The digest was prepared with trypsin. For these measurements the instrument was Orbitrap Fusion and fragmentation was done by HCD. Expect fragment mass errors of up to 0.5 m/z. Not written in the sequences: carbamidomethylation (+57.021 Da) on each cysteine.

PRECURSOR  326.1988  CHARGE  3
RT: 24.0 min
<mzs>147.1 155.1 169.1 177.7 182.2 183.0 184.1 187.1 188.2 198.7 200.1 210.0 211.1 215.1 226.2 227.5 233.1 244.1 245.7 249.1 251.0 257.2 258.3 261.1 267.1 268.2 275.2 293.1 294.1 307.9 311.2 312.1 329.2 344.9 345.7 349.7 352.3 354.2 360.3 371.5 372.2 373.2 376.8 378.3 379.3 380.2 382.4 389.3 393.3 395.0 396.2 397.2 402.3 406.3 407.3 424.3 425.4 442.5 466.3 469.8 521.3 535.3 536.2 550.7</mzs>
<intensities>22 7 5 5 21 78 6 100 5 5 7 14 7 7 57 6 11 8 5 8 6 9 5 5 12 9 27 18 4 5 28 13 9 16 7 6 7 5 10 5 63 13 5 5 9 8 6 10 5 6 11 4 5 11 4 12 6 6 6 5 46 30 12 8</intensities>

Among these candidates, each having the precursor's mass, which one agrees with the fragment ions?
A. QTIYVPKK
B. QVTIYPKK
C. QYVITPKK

B, namely QVTIYPKK. For the b and y ions, the match counts are 5 for A, 9 for B and 6 for C.

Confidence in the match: 99%
Peaks accounted for: 147.1 is y1, 200.1 is a2, 210.0 is b2-18, 257.2 is y2-18, 275.2 is y2, 311.2 is b3-18, 329.2 is b3, 372.2 is y3, 373.2 is y3 isotope, 535.3 is y4, 536.2 is y4 isotope